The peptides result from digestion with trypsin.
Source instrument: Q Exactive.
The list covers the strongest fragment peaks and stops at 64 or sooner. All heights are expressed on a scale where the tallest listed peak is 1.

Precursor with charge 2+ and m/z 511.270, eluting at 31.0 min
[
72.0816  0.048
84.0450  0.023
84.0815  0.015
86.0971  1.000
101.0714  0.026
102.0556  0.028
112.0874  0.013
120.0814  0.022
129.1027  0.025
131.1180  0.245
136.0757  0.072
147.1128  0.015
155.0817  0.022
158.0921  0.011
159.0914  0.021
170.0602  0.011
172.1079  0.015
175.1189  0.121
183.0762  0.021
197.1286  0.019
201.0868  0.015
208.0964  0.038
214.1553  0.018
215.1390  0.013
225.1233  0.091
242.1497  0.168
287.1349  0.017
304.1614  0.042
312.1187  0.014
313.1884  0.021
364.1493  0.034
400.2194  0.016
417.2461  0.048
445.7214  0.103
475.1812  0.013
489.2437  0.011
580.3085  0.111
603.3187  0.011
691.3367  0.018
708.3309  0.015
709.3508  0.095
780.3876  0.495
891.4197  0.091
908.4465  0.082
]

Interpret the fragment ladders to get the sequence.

The precursor ion at m/z 511.270 carries charge 2+, so its neutral mass is 1020.525 Da.

y series, read from the C-terminus, beginning at water plus a proton (19.018):
y1 175.1189: +156.1011 = R
y2 304.1614: +129.0425 = E
y3 417.2461: +113.0847 = L/I
y4 580.3085: +163.0624 = Y
y5 709.3508: +129.0423 = E
y6 780.3876: +71.0368 = A
y7 908.4465: +128.0589 = Q
Mass difference, last y ion to MH+: 113.09 = L/I

The b ions, taken from the N-terminus, build up from a proton (1.007):
b2 242.1497: +241.1424 = a gap consistent with L/I + Q
b3 313.1884: +71.0387 = A

Matched peptide: IQAEYLER. Calculated mass: 1020.524 Da. These steps cannot tell L from I.

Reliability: 0.99
Peak labels: 84.0450 imm E-H2O; 86.0971 imm L/I; 101.0714 imm Q; 102.0556 imm E; 112.0874 imm R-NH3; 136.0757 imm Y; 158.0921 y1-NH3+; 175.1189 y1+; 183.0762 int AE-H2O; 201.0868 int AE; 214.1553 a2+; 225.1233 b2-NH3+; 242.1497 b2+; 287.1349 y2-NH3+; 304.1614 y2+; 313.1884 b3+; 364.1493 int AEY; 400.2194 y3-NH3+; 417.2461 y3+; 445.7214 y7-H2O++; 580.3085 y4+; 691.3367 y5-H2O+; 709.3508 y5+; 780.3876 y6+; 891.4197 y7-NH3+; 908.4465 y7+